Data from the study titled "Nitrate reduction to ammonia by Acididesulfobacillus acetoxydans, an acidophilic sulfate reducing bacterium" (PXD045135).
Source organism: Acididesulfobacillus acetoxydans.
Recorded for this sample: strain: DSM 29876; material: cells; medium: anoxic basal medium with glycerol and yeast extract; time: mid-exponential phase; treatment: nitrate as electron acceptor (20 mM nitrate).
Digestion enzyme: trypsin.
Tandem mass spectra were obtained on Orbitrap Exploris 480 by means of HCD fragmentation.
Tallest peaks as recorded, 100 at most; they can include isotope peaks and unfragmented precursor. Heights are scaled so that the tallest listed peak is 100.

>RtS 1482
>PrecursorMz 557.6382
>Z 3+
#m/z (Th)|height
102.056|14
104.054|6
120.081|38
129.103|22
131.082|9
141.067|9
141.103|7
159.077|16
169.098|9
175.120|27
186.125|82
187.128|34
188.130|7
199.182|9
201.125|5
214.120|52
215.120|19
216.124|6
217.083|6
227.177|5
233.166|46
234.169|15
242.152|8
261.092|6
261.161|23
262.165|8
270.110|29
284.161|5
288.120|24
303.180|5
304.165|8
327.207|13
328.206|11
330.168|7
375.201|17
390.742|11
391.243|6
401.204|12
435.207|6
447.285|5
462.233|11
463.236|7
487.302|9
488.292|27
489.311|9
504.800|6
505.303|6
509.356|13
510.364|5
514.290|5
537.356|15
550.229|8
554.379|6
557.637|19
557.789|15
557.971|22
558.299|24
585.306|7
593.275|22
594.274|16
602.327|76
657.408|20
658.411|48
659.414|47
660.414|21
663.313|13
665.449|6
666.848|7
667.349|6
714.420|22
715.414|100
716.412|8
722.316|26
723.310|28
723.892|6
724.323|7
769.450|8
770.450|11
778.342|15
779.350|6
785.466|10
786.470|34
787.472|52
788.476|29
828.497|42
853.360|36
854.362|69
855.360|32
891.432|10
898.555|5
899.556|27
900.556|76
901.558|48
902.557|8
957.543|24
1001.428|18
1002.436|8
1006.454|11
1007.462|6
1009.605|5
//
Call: RLGPIKDLDLDMER
Confidence: good, 90%
Modified residues: none; Monoisotopic mass: 1669.8821 Da; Matched intensity: 13%; Protein's organism: Acididesulfobacillus acetoxydans; Observed mass: 1669.893 Da; Stretches of unproven order: R1-I5
Marked peaks:
m/z 175.12: y1
m/z 557.97: precursor+++ iso1
m/z 557.64: precursor+++
m/z 537.36: b5
m/z 778.34: y6
m/z 102.06: imm. E
m/z 663.31: y5
m/z 509.36: a5
m/z 1006.45: y8
m/z 390.74: b7++
m/z 891.43: y7
m/z 550.23: y4
m/z 304.17: y2
m/z 665.45: b6
m/z 435.21: y3
m/z 1007.46: y8 iso1
m/z 104.05: imm. M
m/z 505.30: b9++ iso1
m/z 779.35: y6 iso1
m/z 504.80: b9++
m/z 391.24: b7++ iso1
m/z 447.29: b8++
m/z 510.36: a5 iso1
Probable co-eluting peptide: ASELLNLAER/2 at m/z 558.31, with b2 159.08, b3 288.12, y3 375.20, b4 401.20, b5 514.29, y5 602.33, y6 715.41, y7 828.50, y8 957.54